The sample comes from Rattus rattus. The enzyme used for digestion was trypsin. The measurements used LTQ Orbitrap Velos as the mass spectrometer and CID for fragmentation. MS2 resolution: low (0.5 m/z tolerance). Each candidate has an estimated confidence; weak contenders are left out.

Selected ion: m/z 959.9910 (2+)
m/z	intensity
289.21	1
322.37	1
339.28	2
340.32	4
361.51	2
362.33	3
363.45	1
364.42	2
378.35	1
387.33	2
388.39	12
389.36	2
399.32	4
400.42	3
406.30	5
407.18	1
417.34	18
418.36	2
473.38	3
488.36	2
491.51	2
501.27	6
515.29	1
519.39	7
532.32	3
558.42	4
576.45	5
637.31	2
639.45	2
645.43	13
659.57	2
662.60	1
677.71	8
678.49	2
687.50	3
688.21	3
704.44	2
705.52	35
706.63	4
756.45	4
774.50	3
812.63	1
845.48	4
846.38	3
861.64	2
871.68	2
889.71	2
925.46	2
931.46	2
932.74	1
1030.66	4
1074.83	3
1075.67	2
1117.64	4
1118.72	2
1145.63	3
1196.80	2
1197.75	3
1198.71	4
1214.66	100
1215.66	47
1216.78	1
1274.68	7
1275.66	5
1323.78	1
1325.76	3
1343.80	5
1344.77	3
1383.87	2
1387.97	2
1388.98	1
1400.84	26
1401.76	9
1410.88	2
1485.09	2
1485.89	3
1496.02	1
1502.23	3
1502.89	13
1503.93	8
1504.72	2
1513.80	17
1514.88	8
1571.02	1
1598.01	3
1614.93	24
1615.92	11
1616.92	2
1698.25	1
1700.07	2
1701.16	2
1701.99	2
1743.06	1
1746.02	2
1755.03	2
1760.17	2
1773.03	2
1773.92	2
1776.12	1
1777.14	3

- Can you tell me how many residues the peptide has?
  15 residues long.

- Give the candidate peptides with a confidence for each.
  [+304.2054]-TLGEPSANAEIDQNR 99%

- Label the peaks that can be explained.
  y2 +NR at 289.21, y3 +Q at 417.34, y4 +D at 532.32, y5 +I at 645.43, y7 +AE at 845.48, y9 +AN at 1030.66, y10 +S at 1117.64, y11 +P at 1214.66, y12 +E at 1343.80, y13 +G at 1400.84, y14 +L at 1513.80, b1 +[+304.2054]-T at 406.30, b2 +L at 519.39, b3 +G at 576.45, b4 +E at 705.52, b9 at 1145.63, b10 +E at 1274.68, b11 +I at 1387.97, b12 +D at 1502.89, y3-H2O at 399.32, y6-H2O at 756.45, y12-H2O at 1325.76, b3-H2O at 558.42, b4-H2O at 687.50, b12-NH3 at 1485.89, a2 at 491.51, a6 at 861.64, b1 isotope at 407.18, y3 isotope at 418.36, b4 isotope at 706.63, y7 isotope at 846.38, y10 isotope at 1118.72, y11 isotope at 1215.66, b10 isotope at 1275.66, y12 isotope at 1344.77, b11 isotope at 1388.98, y13 isotope at 1401.76, b12 isotope at 1503.93, y14 isotope at 1514.88

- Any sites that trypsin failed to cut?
  Zero.